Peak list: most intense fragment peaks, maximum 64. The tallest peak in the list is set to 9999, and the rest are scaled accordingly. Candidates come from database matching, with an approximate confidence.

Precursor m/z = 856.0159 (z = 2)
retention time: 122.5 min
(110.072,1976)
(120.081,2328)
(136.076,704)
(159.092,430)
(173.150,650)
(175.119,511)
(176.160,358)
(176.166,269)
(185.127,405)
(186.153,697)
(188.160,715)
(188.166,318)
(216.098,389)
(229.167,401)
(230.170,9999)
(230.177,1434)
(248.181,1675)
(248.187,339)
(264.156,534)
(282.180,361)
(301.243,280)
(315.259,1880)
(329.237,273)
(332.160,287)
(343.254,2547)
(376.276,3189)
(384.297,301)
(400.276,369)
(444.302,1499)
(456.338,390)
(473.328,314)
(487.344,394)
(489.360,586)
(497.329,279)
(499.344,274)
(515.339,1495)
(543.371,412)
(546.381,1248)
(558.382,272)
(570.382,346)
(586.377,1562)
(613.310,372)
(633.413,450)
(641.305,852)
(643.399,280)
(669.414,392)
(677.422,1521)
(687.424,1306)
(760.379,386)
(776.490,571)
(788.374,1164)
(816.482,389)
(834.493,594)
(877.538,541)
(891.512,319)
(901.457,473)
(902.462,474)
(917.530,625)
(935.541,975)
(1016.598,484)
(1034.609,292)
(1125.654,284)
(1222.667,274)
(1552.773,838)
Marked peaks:
- y1, 376.276
- y2, 489.360
- y3, 546.381
- y4, 677.422
- y5, 776.490
- y6, 877.538
- y8, 1125.654
- b1, 343.254
- b2, 444.302
- b3, 515.339
- b4, 586.377
- b5, 687.424
- b6, 834.493
- b7, 935.541
- b8, 1034.609
- b10, 1222.667
- b3-H2O, 497.329
- b5-H2O, 669.414
- b6-H2O, 816.482
- b7-H2O, 917.530
- b8-H2O, 1016.598
- a1, 315.259
- a3, 487.344
- a4, 558.382
- Imm-F, 120.081
- cleaved tag, 230.170
Peptide call: [TMT6plex]-LTAATFTVMGLK[TMT6plex]
Confidence: 99%
Other possibilities: none close
PTMs: a TMT 6/10/11-plex tag on the N-terminus and a TMT 6/10/11-plex tag on K12
Chemical formula: C73[13C]8H137N15[15N]2O20S
Mass error: +1.0 ppm
Share of listed intensity explained: 63%
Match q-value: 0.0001
Organism: Homo sapiens
Observed mass: 1710.017 Da
Stretches of unproven order: none

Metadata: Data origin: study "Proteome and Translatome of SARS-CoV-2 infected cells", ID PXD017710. In terms of species, the sample is from Homo sapiens. Experimental condition: run type: fraction series; material: cells; fraction: 8. The peptides result from digestion with trypsin. MS/MS on Q Exactive HF, fragmentation by HCD.